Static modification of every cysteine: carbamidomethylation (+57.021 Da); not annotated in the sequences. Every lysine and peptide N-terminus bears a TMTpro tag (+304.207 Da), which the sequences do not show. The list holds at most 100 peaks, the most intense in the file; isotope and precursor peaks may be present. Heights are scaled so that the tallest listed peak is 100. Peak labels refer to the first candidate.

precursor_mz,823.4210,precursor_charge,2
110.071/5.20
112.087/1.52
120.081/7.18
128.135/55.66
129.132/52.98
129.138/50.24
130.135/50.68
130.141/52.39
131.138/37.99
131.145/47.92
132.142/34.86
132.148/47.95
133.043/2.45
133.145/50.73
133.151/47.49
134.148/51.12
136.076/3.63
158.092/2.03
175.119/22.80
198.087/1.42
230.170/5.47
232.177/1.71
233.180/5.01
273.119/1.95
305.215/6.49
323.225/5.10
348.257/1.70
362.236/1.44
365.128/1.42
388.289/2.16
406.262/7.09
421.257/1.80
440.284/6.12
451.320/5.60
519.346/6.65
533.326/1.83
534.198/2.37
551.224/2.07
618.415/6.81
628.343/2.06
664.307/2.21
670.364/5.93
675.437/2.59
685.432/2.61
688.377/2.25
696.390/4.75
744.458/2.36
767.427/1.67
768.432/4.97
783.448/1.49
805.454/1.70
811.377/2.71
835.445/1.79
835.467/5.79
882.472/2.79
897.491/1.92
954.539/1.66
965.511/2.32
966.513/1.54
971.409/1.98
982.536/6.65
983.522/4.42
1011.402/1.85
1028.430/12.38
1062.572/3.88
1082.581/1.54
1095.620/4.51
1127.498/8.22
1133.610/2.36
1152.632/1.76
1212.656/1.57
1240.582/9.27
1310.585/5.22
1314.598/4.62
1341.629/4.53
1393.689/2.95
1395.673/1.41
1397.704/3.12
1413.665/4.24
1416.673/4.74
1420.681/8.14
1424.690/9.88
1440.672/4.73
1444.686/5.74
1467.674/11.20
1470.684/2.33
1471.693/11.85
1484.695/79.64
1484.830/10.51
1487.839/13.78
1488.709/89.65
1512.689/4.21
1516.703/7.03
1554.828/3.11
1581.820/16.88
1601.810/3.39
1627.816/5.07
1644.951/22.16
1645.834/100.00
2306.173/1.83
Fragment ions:
  175.119 y1 +R
  551.224 y4 +CTD
  664.307 y5 +L
  811.377 y6 +F
  971.409 y7 +C
  1028.430 y8 +G
  1127.498 y9 +V
  1240.582 y10 +L
  406.262 b1 +T
  519.346 b2 +L
  618.415 b3 +V
  675.437 b4 +G
  835.467 b5 +C
  982.536 b6 +F
  1095.620 b7 +L
  158.092 y1-NH3
  273.119 y2-NH3
  534.198 y4-NH3
  1011.402 y8-NH3
  954.539 a6
  1645.834 prec
  112.087 imm R-NH3
  120.081 imm F
  133.043 imm C(cam)
  305.215 whole tag
  128.135 reporter
  129.132 reporter
  129.138 reporter
  130.135 reporter
  130.141 reporter
  131.138 reporter
  131.145 reporter
  132.142 reporter
  132.148 reporter
  133.145 reporter
  133.151 reporter
  134.148 reporter
Leading candidate: TLVGCFLCTDR (confidence 0.99)
Error: -0.8 ppm
Intensity explained: 64%
Backbone bonds with an ion: 8 of 10
Precursor neutral mass: 1644.827 Da
Order not shown by the fragments: C8-D10

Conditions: The material is from Rattus norvegicus. Experimental condition: material: hippocampus; time: aged (70 weeks old at start); tmt mix: ethanol gavage and water gavage rats; fraction: 13. The proteins were cleaved with trypsin. The measurements were made on Q Exactive HF.